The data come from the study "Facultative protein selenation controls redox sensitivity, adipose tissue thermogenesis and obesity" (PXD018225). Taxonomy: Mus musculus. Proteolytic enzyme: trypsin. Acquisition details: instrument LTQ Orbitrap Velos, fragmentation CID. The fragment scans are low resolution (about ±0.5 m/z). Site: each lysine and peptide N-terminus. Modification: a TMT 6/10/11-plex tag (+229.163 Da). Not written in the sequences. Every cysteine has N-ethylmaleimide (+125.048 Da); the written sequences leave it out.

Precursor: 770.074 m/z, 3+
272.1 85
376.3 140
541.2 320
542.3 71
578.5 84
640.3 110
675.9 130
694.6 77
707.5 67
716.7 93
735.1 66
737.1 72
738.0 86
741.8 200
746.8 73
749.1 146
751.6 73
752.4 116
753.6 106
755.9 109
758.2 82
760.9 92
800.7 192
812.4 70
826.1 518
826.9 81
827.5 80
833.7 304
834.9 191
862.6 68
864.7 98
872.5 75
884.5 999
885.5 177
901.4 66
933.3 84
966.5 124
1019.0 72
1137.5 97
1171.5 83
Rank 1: ISASNAVCAPLTWVPGDPR
Estimated confidence: fairly high
Modified residues: only the fixed ones
Theoretical neutral mass: 2307.1884 Da
Matched intensity: 47%
Bonds covered: 7 of 18
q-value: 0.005
Interpreted peaks: y2 272.1, y5 541.2, y5 13C 542.3, y6 640.3, b12^2 741.8, b13-18^2 826.1, b7 872.5, b14^2 884.5, b15^2 933.3, b17^2 1019.0, y10 1137.5, b9 1171.5